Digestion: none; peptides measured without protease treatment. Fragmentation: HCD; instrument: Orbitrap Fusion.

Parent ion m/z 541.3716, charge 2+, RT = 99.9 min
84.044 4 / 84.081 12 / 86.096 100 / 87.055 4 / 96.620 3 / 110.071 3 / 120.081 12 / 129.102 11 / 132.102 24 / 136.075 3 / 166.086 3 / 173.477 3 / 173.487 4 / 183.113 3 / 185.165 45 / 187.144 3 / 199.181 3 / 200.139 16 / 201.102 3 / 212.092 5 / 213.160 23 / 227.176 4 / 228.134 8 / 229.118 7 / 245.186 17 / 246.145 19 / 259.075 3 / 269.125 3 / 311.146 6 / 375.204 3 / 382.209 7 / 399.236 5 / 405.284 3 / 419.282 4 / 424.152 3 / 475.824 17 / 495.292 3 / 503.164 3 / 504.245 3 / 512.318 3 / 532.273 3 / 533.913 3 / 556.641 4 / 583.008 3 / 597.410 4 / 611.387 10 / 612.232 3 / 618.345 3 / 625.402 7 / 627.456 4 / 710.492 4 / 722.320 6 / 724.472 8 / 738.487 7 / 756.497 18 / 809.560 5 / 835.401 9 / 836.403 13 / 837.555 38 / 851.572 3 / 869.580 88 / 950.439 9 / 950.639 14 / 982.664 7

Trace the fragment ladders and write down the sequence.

The precursor m/z of 541.3716 at charge 2+ translates to a neutral mass of 1080.729 Da.

The y series is read from the C-terminus and starts from water plus a proton (19.018):
y1 132.102: +113.084 = L/I
y2 245.186: +113.084 = L/I
y 627.456: +382.270 = an unread stretch
y 756.497: +129.041 = E
y 869.580: +113.083 = L/I
y 982.664: +113.084 = L/I
Whole peptide (MH+) minus the last y ion: 99.07 = V

b series from the N-terminal end, starting value H+ (1.007):
b2 213.160: +212.153 = a gap that may be L/I + V (this step gives no order)
b 611.387: +398.227 = an unread stretch
b 724.472: +113.085 = L/I
b 837.555: +113.083 = L/I
b 950.639: +113.084 = L/I
End of the b ladder to MH+ - H2O: 113.09 = L/I

From b 611.387, y 627.456 and the neutral mass: 156.10 = R

Sequence matched: VIIERLLLL (theoretical mass 1080.727 Da). The steps do not tell L from I, so the letters chosen there are not shown by the ladders.

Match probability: 99%
Ions assigned: 84.04 -> immonium E-18; 86.10 -> immonium L/I; 132.10 -> y1; 185.17 -> a2; 213.16 -> b2; 227.18 -> y2-18; 245.19 -> y2; 399.24 -> internal IER; 419.28 -> b7^2; 475.82 -> b8^2; 512.32 -> internal IIER; 611.39 -> b5; 627.46 -> y5; 724.47 -> b6; 738.49 -> y6-18; 756.50 -> y6; 809.56 -> a7; 837.56 -> b7; 851.57 -> y7-18; 869.58 -> y7; 950.64 -> b8; 982.66 -> y8
Likely also present: NLFEM[Oxidation]AINL (2+), giving 228.13 -> b2; 246.15 -> y2; 375.20 -> b3; 504.25 -> b4; 722.32 -> b6; 835.40 -> b7